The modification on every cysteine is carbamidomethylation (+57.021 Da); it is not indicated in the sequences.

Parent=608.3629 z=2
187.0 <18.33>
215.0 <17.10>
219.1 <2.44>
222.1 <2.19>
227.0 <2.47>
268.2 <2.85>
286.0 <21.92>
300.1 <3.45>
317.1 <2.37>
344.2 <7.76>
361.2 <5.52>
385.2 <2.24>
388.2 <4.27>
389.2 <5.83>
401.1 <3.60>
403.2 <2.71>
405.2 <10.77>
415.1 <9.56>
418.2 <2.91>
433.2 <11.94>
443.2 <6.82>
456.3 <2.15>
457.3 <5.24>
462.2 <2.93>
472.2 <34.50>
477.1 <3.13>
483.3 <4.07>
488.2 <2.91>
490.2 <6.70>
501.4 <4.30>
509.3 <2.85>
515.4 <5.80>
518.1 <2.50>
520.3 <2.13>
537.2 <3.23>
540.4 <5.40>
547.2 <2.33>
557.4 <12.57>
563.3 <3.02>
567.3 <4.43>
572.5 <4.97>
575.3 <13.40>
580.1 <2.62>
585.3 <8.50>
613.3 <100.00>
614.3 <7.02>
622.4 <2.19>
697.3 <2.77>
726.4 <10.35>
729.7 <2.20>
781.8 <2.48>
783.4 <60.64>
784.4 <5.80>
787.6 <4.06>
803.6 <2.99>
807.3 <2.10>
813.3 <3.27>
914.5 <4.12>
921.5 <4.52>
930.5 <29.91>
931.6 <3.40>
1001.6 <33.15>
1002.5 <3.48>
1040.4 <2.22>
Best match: TLAFGIPIVER (high)
Modified residues: none
Monoisotopic mass: 1214.7023 Da
Share of listed intensity explained: 73%
Bonds covered: 6 of 10
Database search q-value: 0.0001
Observed mass: 1214.711 Da
Residues the ladder does not order: T1-L2, P7-I8, V9-R11
Peak labels: a_2 187.0; b_2 215.0; b_3-H2O 268.2; b_3 286.0; y_3-H2O 385.2; y_3 403.2; a_4 405.2; b_4-H2O 415.1; b_4 433.2; a_5 462.2; b_5-H2O 472.2; b_5 490.2; a_6 575.3; b_6-H2O 585.3; y_5 613.3; y_5 iso1 614.3; y_6 726.4; y_7 783.4; y_7 iso1 784.4; b_8 813.3; y_8 930.5; y_8 iso1 931.6; y_9 1001.6; y_9 iso1 1002.5

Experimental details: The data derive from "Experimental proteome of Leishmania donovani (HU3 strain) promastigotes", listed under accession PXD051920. Species sampled: Leishmania donovani. Conditions of this sample: strain: HU3; material: promastigote cells; time: mid-logarithmic growth phase; medium: RPMI with 10% fetal bovine serum and hemin. The peptides come from proteins digested with trypsin. The spectra were recorded on LTQ Orbitrap Velos. The fragment scans are low resolution (about ±0.5 m/z).